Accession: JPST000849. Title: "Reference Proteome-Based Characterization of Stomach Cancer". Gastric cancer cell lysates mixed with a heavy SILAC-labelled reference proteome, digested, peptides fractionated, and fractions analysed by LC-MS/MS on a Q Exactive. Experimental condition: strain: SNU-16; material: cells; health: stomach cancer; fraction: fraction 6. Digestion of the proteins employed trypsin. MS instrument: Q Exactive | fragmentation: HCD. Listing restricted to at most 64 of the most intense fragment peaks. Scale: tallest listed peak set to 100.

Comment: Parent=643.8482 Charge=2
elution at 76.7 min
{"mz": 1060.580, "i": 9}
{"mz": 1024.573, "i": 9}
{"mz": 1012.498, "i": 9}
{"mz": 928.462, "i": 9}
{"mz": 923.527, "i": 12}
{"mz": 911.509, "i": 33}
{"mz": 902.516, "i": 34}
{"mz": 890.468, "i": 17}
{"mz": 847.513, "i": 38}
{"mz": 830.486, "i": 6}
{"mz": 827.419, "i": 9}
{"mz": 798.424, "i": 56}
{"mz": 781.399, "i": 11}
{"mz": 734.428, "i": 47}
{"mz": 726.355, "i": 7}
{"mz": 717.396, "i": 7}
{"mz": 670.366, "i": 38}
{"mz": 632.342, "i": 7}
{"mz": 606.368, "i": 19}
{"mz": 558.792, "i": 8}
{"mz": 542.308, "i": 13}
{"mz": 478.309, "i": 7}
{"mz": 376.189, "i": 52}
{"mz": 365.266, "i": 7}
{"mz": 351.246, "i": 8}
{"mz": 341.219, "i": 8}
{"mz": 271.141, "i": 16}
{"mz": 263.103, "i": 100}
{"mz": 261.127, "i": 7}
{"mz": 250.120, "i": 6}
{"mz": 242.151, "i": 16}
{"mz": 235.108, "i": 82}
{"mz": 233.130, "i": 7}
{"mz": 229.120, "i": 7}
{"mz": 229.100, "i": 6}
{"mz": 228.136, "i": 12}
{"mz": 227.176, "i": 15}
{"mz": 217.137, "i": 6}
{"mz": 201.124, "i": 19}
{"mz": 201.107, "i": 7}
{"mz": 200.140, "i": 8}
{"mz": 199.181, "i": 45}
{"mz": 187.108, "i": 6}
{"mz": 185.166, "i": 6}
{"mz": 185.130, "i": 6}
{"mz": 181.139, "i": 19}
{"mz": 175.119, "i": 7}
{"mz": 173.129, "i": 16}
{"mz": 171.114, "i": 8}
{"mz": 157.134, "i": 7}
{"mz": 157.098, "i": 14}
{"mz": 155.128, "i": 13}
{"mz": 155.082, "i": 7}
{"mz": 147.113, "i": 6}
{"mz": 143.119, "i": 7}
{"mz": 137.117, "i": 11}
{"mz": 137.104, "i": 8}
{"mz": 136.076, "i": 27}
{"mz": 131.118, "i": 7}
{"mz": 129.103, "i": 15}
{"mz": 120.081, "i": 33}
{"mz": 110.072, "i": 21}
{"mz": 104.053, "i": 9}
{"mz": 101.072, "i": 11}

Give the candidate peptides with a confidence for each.
DFLLQQTM(+15.99)LR(+6.02) (high)

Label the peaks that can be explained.
263.103 [b2], 235.108 [a2], 798.424 [y6], 376.189 [b3], 734.428 [y6-CH4SO], 199.181 [internal LL-CO], 847.513 [y7-CH4SO], 670.366 [y5], 120.081 [F immonium], 911.509 [y7], 181.139 [y1], 606.368 [y5-CH4SO], 242.151 [internal LQ], 227.176 [internal LL], 542.308 [y4], 101.072 [Q immonium], 781.399 [y6-NH3], 104.053 [M immonium], 478.309 [y4-CH4SO], 261.127 [internal M(+15.99)L]

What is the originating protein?
Lactoylglutathione lyase (GLO1, Q04760), residues 29 to 38.

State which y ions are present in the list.
y1, y4, y5, y6 and y7.

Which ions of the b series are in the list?
b2 and b3.

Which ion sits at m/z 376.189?
The annotation at m/z 376.189 is b3, which stands for the first 3 residues (DFL), charge 1+.